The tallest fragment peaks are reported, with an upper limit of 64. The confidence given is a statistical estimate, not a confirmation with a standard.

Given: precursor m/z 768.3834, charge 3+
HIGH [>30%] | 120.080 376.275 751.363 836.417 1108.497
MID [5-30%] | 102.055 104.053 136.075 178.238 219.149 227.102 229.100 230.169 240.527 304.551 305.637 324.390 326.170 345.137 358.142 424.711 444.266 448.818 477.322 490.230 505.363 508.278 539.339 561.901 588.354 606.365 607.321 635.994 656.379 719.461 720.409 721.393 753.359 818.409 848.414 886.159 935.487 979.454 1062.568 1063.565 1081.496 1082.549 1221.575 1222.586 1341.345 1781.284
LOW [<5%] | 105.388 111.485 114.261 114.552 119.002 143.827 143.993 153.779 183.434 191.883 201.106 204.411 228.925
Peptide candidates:
1. [TMT6plex]-FMQDPMEIFVDDETK[TMT6plex] | 99%
Mods: a TMT 6/10/11-plex tag on the N-terminus and a TMT 6/10/11-plex tag on K15
Precursor error: +0.7 ppm
Explained intensity: 62%
Protein's organism: Felis catus
Precursor neutral mass: 2302.128 Da
Order not fixed by the main ion series: F1-M2, Q3-D4
Identified fragments: y1 = 376.275, y2 = 477.322, y3 = 606.365, y4 = 721.393, y5 = 836.417, y6 = 935.487, y7 = 1082.549, b2 = 508.278, b4 = 751.363, b5 = 848.414, b6 = 979.454, b7 = 1108.497, b8 = 1221.575, y3-H2O = 588.354, y5-H2O = 818.409, int. PM-CO = 201.106, int. PM = 229.100, int. PME = 358.142, imm E = 102.055, imm M = 104.053, imm F = 120.080, whole tag = 230.169, b8 M+1 = 1222.586

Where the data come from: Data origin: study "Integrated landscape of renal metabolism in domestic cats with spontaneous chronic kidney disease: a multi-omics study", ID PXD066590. Origin (species): Felis catus. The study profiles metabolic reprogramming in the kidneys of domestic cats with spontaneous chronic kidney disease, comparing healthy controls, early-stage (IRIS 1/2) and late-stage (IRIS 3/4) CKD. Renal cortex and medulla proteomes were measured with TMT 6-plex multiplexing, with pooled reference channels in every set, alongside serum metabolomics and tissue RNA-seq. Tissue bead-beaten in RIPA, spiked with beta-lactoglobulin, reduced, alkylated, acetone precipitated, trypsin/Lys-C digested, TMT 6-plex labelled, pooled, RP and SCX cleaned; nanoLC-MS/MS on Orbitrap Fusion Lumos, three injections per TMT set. Conditions of this sample: material: kidney cortex. The proteins had been digested by trypsin. What were the spectra measured on? Orbitrap Fusion Lumos.